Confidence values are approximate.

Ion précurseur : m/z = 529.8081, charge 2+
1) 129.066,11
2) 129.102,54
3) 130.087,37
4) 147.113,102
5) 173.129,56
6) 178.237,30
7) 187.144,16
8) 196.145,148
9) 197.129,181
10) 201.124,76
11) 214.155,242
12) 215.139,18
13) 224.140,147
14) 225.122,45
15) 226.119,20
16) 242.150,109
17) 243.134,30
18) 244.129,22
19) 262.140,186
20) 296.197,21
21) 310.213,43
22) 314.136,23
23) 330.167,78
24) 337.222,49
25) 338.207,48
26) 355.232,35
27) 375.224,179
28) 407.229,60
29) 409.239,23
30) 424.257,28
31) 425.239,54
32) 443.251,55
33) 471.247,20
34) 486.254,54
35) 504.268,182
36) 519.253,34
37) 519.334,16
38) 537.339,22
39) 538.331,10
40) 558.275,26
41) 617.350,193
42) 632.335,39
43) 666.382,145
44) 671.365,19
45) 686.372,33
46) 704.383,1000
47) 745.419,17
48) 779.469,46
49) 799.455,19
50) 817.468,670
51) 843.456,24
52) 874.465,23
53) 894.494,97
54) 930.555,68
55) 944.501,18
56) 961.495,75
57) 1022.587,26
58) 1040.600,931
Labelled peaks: y1-H2O at 129.10; y1-NH3 at 130.09; y1 at 147.11; internal IS-CO at 173.13; internal IS at 201.12; a2 at 214.16; internal LE-CO at 215.14; b2-H2O at 224.14; b2-NH3 at 225.12; b2 at 242.15; internal LE at 243.13; y2-H2O at 244.13; y2 at 262.14; internal SLE at 330.17; b3-H2O at 337.22; b3-NH3 at 338.21; b3 at 355.23; y3 at 375.22; y7++ at 409.24; b4-H2O at 424.26; b4-NH3 at 425.24; internal ISLE at 443.25; internal LELD at 471.25; y4-H2O at 486.25; y4 at 504.27; b5-H2O at 537.34; y5 at 617.35; b6-H2O at 666.38; y6-H2O at 686.37; y6 at 704.38; b7-H2O at 779.47; y7-H2O at 799.46; y7 at 817.47; b8-H2O at 894.49; y8 at 930.56
Call: QLISLELDK
Est. probability: 0.99
Mods: none; Error: -0.3 ppm; Precursor neutral mass: 1057.602 Da

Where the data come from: Species listed for the study: Spodoptera frugiperda and Trichoplusia ni. Experimental condition: strain: High Five; material: cells; extract: tryptic peptides, high pH reversed-phase prefractionated; method: MaxQuant Andromeda peak list, HCD FTMS. The protease used was trypsin. Fragment peaks have been charge-reduced to 1+ wherever their charge could be determined.